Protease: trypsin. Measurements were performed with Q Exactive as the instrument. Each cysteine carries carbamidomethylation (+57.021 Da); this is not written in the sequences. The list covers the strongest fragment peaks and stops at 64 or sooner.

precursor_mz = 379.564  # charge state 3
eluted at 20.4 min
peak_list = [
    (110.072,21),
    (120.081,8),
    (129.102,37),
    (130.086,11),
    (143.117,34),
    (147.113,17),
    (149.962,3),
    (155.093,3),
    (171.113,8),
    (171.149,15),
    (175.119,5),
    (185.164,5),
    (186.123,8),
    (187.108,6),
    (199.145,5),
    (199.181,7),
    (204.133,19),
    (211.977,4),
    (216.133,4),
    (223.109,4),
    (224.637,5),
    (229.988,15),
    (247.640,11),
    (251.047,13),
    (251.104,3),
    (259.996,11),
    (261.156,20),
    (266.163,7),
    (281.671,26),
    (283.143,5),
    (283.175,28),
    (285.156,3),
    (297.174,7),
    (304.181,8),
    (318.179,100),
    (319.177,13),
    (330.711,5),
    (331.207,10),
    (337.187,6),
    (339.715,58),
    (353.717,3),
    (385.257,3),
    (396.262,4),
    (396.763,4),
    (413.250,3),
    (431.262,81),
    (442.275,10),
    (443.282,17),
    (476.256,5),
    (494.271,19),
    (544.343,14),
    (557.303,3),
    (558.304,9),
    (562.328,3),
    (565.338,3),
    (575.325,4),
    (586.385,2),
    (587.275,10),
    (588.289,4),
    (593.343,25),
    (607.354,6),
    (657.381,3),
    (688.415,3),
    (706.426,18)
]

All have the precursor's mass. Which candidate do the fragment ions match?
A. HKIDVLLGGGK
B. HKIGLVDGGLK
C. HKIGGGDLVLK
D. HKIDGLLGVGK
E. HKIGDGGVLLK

A, peptide HKIDVLLGGGK. The matched b and y ions number 14 for A, 2 for B, 2 for C, 6 for D and 3 for E.

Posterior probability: 99%
Assigned peaks: y1 = 147.113, y2 = 204.133, y3 = 261.156, y4 = 318.179, y5 = 431.262, y5++ = 216.133, y6 = 544.343, b2 = 266.163, b4 = 494.271, b4++ = 247.640, b5 = 593.343, b5++ = 297.174, b6 = 706.426, b6++ = 353.717, y1-H2O = 129.102, y1-NH3 = 130.086, y2-H2O = 186.123, y2-NH3 = 187.108, b5-H2O = 575.325, b6-H2O = 688.415, LG-CO internal = 143.117, LG internal = 171.113, LGGG internal = 285.156, imm H = 110.072